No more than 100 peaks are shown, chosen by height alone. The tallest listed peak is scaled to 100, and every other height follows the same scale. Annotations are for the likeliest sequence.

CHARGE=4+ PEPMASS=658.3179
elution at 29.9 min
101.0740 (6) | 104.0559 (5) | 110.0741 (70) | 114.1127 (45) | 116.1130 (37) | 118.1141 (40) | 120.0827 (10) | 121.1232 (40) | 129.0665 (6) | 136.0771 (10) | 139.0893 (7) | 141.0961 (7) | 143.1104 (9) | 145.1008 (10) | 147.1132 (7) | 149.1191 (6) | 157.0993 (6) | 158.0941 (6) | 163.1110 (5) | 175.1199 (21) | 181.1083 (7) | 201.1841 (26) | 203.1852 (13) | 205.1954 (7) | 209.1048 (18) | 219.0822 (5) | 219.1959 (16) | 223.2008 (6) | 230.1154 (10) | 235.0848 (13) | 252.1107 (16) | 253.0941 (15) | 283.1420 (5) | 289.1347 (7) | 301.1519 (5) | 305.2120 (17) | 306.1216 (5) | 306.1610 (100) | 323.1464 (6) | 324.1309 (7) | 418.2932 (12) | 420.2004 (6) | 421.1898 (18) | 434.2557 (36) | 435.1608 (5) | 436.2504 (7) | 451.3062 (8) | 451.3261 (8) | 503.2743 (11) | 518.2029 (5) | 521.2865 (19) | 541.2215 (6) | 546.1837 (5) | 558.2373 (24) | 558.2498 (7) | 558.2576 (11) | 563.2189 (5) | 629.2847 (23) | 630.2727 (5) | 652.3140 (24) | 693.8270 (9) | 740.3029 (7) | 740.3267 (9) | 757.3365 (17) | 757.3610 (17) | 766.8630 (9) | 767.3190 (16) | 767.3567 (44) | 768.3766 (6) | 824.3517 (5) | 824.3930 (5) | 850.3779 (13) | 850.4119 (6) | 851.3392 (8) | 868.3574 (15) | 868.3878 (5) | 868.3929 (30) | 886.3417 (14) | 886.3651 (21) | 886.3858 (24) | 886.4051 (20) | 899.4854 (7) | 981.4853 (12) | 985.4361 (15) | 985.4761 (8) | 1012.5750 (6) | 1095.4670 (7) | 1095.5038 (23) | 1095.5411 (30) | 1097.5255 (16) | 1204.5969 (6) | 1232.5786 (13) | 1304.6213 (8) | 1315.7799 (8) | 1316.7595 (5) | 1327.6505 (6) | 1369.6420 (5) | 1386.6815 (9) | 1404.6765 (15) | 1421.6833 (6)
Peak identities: 104.0559 is immonium M, 110.0741 is immonium H, 114.1127 is reporter, 116.1130 is reporter, 118.1141 is reporter, 158.0941 is y1-NH3, 175.1199 is y1, 181.1083 is internal HA-CO, 209.1048 is internal HA, 219.0822 is internal SM, 230.1154 is internal TQ, 252.1107 is internal NH, 253.0941 is internal HD, 283.1420 is internal ATQ-H2O, 289.1347 is y2-NH3, 301.1519 is internal ATQ, 305.2120 is whole tag, 306.1610 is y2, 323.1464 is internal NHA, 324.1309 is internal AHD, 421.1898 is y3, 434.2557 is b1, 503.2743 is b2-H2O, 521.2865 is b2, 541.2215 is y4-NH3, 558.2498 is y4, 629.2847 is y5, 652.3140 is b9(2+), 693.8270 is b10-H2O(2+), 740.3029 is y6-NH3, 757.3365 is y6, 766.8630 is b11(2+), 767.3567 is b4, 768.3766 is y13(2+), 850.3779 is b5-H2O, 868.3878 is y7-H2O, 868.3929 is b5, 886.3858 is y7, 981.4853 is b6, 985.4361 is y8, 1095.5411 is b7, 1204.5969 is a8, 1232.5786 is b8, 1327.6505 is y11, 1386.6815 is b10-H2O, 1404.6765 is b10
Possible sequences:
1. [+304.2054]-ESMDTINHATQLVEQAHDMR (very strong)
Modified residues: an iTRAQ 8-plex tag on the N-terminus
Elemental formula: C101[13C]7H176N33[15N]O38S2
Monoisotopic mass: 2629.2531 Da
Precursor error: -4.0 ppm
Backbone bonds with an ion: 18 of 19
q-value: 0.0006
Measured neutral mass: 2629.242 Da

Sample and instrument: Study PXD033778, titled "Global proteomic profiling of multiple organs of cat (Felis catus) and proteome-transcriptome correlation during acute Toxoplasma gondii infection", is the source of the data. Sample species: Felis catus. Experimental condition: time: 7 days post-infection. The proteins were cleaved with trypsin. For these measurements the instrument was TripleTOF 5600.